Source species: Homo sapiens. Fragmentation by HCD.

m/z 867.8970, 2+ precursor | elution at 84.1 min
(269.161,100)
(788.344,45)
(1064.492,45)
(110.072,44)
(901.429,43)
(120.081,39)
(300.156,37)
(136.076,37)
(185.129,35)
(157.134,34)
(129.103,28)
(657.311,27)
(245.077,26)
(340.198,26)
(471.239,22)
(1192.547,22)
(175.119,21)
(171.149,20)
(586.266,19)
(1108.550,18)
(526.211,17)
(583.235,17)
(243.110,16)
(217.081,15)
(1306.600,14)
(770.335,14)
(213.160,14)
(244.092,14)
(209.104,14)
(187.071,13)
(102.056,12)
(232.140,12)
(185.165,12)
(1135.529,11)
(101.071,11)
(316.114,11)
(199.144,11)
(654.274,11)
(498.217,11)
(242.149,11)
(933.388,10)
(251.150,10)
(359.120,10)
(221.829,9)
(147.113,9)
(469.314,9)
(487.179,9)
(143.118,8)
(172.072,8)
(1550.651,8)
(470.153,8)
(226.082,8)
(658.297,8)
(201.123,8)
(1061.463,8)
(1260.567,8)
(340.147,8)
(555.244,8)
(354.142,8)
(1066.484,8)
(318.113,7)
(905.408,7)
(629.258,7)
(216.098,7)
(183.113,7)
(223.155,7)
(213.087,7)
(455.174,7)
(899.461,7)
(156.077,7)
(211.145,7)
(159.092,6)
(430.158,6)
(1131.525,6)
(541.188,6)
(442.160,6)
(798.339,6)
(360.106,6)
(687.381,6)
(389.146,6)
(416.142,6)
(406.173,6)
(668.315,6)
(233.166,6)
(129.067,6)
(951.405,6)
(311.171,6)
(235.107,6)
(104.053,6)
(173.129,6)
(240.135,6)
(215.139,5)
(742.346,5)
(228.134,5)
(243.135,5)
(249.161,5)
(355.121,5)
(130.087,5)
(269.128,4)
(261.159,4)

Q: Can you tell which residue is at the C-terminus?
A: Leucine or isoleucine, written L/I.

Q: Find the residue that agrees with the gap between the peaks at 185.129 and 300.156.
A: The peaks are 115.027 apart, matching aspartate (D) with residue mass 115.027.

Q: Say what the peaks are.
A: y2 269.161 | y3 340.198 | y4 471.239 | y5 586.266 | y7 788.344 | y8 901.429 | y9 1064.492 | y10 1135.529 | y11 1192.547 | y12 1306.600 | y14 1550.651 | b2 185.129 | b3 300.156 | y2-H2O 251.150 | y7-H2O 770.335 | b5-NH3 526.211 | b6-NH3 583.235 | b7-NH3 654.274 | b10-NH3 1061.463 | b11-H2O 1131.525 | a2 157.134 | int(GA-CO) 101.071 | int(GA) 129.067 | int(NG) 172.072 | int(AD) 187.071 | int(AH) 209.104 | int(EN-CO) 216.098 | int(DE-CO) 217.081 | int(EN-H2O) 226.082 | int(AY) 235.107 | int(NGA) 243.110 | int(EN) 244.092 | int(DE) 245.077 | int(ADE) 316.114 | int(MAD) 318.113 | int(MAH) 340.147 | int(DEN) 359.120 | int(ADMA) 389.146 | int(NGAY) 406.173 | int(DENG) 416.142 | int(ADEN) 430.158 | int(DMAH) 455.174 | Imm-E 102.056 | Imm-M 104.053 | Imm-H 110.072 | Imm-Y 136.076

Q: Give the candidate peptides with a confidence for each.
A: IADENGAYLMADMAHI (confidence 0.99)

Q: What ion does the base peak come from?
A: m/z: 269.161 | Ion: y2 | Description: the last 2 residues (HI), charge 1+

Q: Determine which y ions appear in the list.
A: y2, y3, y4, y5, y7, y8, y9, y10, y11, y12 and y14.